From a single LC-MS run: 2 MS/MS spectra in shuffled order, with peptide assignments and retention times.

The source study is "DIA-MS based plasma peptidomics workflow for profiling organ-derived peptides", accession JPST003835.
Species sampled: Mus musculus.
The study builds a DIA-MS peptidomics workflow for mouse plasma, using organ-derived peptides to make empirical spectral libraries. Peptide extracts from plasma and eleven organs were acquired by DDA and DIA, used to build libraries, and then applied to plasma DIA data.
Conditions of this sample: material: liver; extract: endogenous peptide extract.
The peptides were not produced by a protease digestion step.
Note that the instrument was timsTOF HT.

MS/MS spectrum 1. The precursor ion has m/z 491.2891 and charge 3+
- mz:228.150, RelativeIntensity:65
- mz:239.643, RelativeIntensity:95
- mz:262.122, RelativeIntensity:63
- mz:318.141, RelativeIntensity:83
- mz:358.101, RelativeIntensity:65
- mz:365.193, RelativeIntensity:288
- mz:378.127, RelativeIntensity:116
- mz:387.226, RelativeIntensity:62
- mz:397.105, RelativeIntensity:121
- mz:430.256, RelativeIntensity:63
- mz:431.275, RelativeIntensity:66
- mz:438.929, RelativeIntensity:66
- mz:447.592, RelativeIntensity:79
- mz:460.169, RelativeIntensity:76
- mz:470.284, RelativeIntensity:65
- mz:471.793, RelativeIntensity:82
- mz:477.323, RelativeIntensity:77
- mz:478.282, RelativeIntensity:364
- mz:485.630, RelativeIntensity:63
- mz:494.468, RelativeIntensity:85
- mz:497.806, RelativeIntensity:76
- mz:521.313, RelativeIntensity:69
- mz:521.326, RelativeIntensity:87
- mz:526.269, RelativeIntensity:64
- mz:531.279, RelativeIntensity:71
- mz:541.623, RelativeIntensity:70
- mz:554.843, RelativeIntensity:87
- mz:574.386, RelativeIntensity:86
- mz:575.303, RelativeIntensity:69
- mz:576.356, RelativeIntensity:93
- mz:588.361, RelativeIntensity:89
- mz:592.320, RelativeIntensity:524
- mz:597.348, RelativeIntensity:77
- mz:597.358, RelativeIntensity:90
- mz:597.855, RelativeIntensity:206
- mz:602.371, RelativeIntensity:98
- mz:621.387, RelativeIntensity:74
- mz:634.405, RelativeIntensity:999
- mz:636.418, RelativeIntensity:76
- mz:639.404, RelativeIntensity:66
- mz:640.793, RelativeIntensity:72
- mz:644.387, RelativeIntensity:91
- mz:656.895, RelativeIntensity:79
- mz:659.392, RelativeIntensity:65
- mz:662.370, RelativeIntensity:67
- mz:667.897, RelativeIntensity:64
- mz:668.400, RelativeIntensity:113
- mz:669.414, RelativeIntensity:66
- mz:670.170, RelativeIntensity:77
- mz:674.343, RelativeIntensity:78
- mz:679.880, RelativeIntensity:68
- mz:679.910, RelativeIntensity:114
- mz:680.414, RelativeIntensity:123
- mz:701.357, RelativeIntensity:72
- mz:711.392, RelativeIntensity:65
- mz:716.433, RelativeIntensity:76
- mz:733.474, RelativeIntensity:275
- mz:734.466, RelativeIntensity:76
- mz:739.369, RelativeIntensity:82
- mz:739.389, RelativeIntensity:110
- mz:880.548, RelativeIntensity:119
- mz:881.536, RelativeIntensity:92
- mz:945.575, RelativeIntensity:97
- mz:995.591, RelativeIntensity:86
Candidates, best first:
1) HGGLLNFVARKFL [confident, 99%]
Annotated peaks:
- mz:228.150, RelativeIntensity:65, label:?
- mz:239.643, RelativeIntensity:95, label:b5++
- mz:262.122, RelativeIntensity:63, label:?
- mz:318.141, RelativeIntensity:83, label:?
- mz:358.101, RelativeIntensity:65, label:?
- mz:365.193, RelativeIntensity:288, label:b4
- mz:378.127, RelativeIntensity:116, label:?
- mz:387.226, RelativeIntensity:62, label:?
- mz:397.105, RelativeIntensity:121, label:?
- mz:430.256, RelativeIntensity:63, label:?
- mz:431.275, RelativeIntensity:66, label:?
- mz:438.929, RelativeIntensity:66, label:?
- mz:447.592, RelativeIntensity:79, label:?
- mz:460.169, RelativeIntensity:76, label:?
- mz:470.284, RelativeIntensity:65, label:?
- mz:471.793, RelativeIntensity:82, label:?
- mz:477.323, RelativeIntensity:77, label:?
- mz:478.282, RelativeIntensity:364, label:b5
- mz:485.630, RelativeIntensity:63, label:?
- mz:494.468, RelativeIntensity:85, label:?
- mz:497.806, RelativeIntensity:76, label:?
- mz:521.313, RelativeIntensity:69, label:?
- mz:521.326, RelativeIntensity:87, label:?
- mz:526.269, RelativeIntensity:64, label:?
- mz:531.279, RelativeIntensity:71, label:?
- mz:541.623, RelativeIntensity:70, label:?
- mz:554.843, RelativeIntensity:87, label:?
- mz:574.386, RelativeIntensity:86, label:?
- mz:575.303, RelativeIntensity:69, label:?
- mz:576.356, RelativeIntensity:93, label:?
- mz:588.361, RelativeIntensity:89, label:?
- mz:592.320, RelativeIntensity:524, label:b6
- mz:597.348, RelativeIntensity:77, label:b11++
- mz:597.358, RelativeIntensity:90, label:?
- mz:597.855, RelativeIntensity:206, label:?
- mz:602.371, RelativeIntensity:98, label:y10-NH3++
- mz:621.387, RelativeIntensity:74, label:?
- mz:634.405, RelativeIntensity:999, label:y5
- mz:636.418, RelativeIntensity:76, label:?
- mz:639.404, RelativeIntensity:66, label:?
- mz:640.793, RelativeIntensity:72, label:?
- mz:644.387, RelativeIntensity:91, label:?
- mz:656.895, RelativeIntensity:79, label:?
- mz:659.392, RelativeIntensity:65, label:y12-NH3++
- mz:662.370, RelativeIntensity:67, label:b12-NH3++
- mz:667.897, RelativeIntensity:64, label:y12++
- mz:668.400, RelativeIntensity:113, label:?
- mz:669.414, RelativeIntensity:66, label:?
- mz:670.170, RelativeIntensity:77, label:?
- mz:674.343, RelativeIntensity:78, label:?
- mz:679.880, RelativeIntensity:68, label:?
- mz:679.910, RelativeIntensity:114, label:?
- mz:680.414, RelativeIntensity:123, label:?
- mz:701.357, RelativeIntensity:72, label:?
- mz:711.392, RelativeIntensity:65, label:a7
- mz:716.433, RelativeIntensity:76, label:?
- mz:733.474, RelativeIntensity:275, label:y6
- mz:734.466, RelativeIntensity:76, label:?
- mz:739.369, RelativeIntensity:82, label:?
- mz:739.389, RelativeIntensity:110, label:b7
- mz:880.548, RelativeIntensity:119, label:y7
- mz:881.536, RelativeIntensity:92, label:?
- mz:945.575, RelativeIntensity:97, label:?
- mz:995.591, RelativeIntensity:86, label:?
RT: 39.7 min

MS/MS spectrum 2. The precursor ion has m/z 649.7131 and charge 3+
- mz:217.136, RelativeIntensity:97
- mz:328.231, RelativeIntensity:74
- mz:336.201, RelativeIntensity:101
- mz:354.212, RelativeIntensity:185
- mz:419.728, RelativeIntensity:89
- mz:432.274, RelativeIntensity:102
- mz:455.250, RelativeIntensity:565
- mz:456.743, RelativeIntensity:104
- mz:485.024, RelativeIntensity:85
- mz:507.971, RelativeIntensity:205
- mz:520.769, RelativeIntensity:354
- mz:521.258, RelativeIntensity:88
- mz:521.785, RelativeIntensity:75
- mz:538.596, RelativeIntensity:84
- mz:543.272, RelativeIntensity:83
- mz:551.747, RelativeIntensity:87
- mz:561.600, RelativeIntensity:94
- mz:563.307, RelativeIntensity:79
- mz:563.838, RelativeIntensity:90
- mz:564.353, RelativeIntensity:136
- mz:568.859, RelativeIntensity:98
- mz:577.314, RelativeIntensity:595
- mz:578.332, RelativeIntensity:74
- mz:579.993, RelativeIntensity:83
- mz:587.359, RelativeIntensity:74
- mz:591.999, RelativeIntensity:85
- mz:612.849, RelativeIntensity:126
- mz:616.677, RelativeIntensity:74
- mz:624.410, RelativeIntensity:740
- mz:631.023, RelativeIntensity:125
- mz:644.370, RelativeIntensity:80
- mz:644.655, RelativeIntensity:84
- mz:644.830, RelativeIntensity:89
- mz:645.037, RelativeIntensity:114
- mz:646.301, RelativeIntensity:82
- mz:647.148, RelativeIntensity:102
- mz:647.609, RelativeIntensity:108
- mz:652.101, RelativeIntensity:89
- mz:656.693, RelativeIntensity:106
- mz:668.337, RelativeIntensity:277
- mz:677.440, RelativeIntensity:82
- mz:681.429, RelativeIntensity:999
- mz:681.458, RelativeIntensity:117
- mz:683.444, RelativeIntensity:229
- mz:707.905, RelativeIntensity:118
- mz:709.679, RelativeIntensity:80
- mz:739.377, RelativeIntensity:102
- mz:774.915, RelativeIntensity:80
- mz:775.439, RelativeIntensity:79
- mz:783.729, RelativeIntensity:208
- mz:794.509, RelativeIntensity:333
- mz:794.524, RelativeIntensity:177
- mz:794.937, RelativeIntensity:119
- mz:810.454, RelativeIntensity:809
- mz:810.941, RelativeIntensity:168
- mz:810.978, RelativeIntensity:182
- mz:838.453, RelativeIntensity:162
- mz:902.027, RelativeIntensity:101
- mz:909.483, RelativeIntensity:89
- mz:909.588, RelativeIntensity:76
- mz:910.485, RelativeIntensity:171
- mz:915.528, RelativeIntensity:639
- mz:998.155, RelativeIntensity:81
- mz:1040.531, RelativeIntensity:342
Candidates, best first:
1) ARPTGGAGAVAMLIGPKAPLV [confident, 99%]
Annotated peaks:
- mz:217.136, RelativeIntensity:97, label:?
- mz:328.231, RelativeIntensity:74, label:?
- mz:336.201, RelativeIntensity:101, label:?
- mz:354.212, RelativeIntensity:185, label:GPKA internal
- mz:419.728, RelativeIntensity:89, label:b10++
- mz:432.274, RelativeIntensity:102, label:?
- mz:455.250, RelativeIntensity:565, label:b11++
- mz:456.743, RelativeIntensity:104, label:?
- mz:485.024, RelativeIntensity:85, label:?
- mz:507.971, RelativeIntensity:205, label:?
- mz:520.769, RelativeIntensity:354, label:b12++
- mz:521.258, RelativeIntensity:88, label:?
- mz:521.785, RelativeIntensity:75, label:?
- mz:538.596, RelativeIntensity:84, label:?
- mz:543.272, RelativeIntensity:83, label:?
- mz:551.747, RelativeIntensity:87, label:?
- mz:561.600, RelativeIntensity:94, label:?
- mz:563.307, RelativeIntensity:79, label:?
- mz:563.838, RelativeIntensity:90, label:?
- mz:564.353, RelativeIntensity:136, label:?
- mz:568.859, RelativeIntensity:98, label:?
- mz:577.314, RelativeIntensity:595, label:b13++
- mz:578.332, RelativeIntensity:74, label:?
- mz:579.993, RelativeIntensity:83, label:?
- mz:587.359, RelativeIntensity:74, label:?
- mz:591.999, RelativeIntensity:85, label:?
- mz:612.849, RelativeIntensity:126, label:?
- mz:616.677, RelativeIntensity:74, label:?
- mz:624.410, RelativeIntensity:740, label:y6
- mz:631.023, RelativeIntensity:125, label:?
- mz:644.370, RelativeIntensity:80, label:?
- mz:644.655, RelativeIntensity:84, label:?
- mz:644.830, RelativeIntensity:89, label:?
- mz:645.037, RelativeIntensity:114, label:?
- mz:646.301, RelativeIntensity:82, label:?
- mz:647.148, RelativeIntensity:102, label:?
- mz:647.609, RelativeIntensity:108, label:?
- mz:652.101, RelativeIntensity:89, label:?
- mz:656.693, RelativeIntensity:106, label:?
- mz:668.337, RelativeIntensity:277, label:b8
- mz:677.440, RelativeIntensity:82, label:?
- mz:681.429, RelativeIntensity:999, label:y7
- mz:681.458, RelativeIntensity:117, label:?
- mz:683.444, RelativeIntensity:229, label:?
- mz:707.905, RelativeIntensity:118, label:?
- mz:709.679, RelativeIntensity:80, label:?
- mz:739.377, RelativeIntensity:102, label:b9
- mz:774.915, RelativeIntensity:80, label:?
- mz:775.439, RelativeIntensity:79, label:?
- mz:783.729, RelativeIntensity:208, label:?
- mz:794.509, RelativeIntensity:333, label:y8
- mz:794.524, RelativeIntensity:177, label:?
- mz:794.937, RelativeIntensity:119, label:?
- mz:810.454, RelativeIntensity:809, label:b18++
- mz:810.941, RelativeIntensity:168, label:?
- mz:810.978, RelativeIntensity:182, label:?
- mz:838.453, RelativeIntensity:162, label:b10
- mz:902.027, RelativeIntensity:101, label:?
- mz:909.483, RelativeIntensity:89, label:b11
- mz:909.588, RelativeIntensity:76, label:?
- mz:910.485, RelativeIntensity:171, label:?
- mz:915.528, RelativeIntensity:639, label:b20++
- mz:998.155, RelativeIntensity:81, label:?
- mz:1040.531, RelativeIntensity:342, label:b12
RT: 41.3 min